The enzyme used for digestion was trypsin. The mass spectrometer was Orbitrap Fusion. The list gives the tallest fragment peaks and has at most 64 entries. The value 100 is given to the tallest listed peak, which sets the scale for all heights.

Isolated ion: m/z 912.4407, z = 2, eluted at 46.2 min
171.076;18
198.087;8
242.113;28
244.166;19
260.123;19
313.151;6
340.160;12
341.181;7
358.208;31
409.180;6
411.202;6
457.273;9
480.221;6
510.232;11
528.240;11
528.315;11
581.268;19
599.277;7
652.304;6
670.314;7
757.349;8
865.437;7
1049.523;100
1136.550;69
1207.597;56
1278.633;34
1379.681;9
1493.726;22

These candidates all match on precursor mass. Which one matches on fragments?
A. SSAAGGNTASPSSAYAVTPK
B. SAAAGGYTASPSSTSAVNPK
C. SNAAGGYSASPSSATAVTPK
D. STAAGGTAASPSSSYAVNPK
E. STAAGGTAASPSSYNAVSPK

Candidate D: STAAGGTAASPSSSYAVNPK. Matched b and y fragment ions: 1 for A, 4 for B, 1 for C, 12 for D and 9 for E.

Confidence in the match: firm
Annotated peaks: 171.076 [b2-H2O] | 242.113 [b3-H2O] | 244.166 [y2] | 260.123 [b3] | 313.151 [b4-H2O] | 341.181 [y3-NH3] | 358.208 [y3] | 457.273 [y4] | 528.240 [b7-H2O] | 528.315 [y5] | 599.277 [b8-H2O] | 670.314 [b9-H2O] | 757.349 [b10-H2O] | 865.437 [y8] | 1049.523 [y10] | 1136.550 [y11] | 1207.597 [y12] | 1278.633 [y13] | 1379.681 [y14] | 1493.726 [y16]